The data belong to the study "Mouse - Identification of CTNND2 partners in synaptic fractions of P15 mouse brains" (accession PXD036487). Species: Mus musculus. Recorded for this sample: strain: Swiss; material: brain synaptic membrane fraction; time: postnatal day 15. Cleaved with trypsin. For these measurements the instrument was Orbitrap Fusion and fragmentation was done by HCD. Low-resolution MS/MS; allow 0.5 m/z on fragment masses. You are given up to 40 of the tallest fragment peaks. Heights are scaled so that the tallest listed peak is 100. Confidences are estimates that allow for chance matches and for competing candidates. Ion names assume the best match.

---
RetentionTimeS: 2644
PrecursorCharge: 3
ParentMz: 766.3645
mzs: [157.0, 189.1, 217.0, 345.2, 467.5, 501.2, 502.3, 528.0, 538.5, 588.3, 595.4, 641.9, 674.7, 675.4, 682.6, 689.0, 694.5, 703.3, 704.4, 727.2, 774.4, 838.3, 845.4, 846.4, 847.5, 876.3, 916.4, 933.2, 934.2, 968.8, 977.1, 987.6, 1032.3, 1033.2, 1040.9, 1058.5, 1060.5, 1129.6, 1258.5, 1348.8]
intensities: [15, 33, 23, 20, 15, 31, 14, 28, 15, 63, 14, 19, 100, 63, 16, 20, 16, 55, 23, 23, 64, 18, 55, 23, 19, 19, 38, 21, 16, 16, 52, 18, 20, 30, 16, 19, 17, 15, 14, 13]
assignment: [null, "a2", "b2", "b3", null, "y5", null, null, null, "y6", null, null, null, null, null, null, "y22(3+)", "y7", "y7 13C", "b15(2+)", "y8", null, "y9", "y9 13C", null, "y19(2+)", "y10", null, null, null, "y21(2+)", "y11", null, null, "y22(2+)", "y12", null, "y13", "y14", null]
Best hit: SEQSNGSVLHEAAAAAADSPAGTR (99%)
Calculated mass: 2296.0680 Da; Intensity explained: 56%; Bond coverage: 13 of 23; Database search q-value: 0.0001; Protein's organism: Mus musculus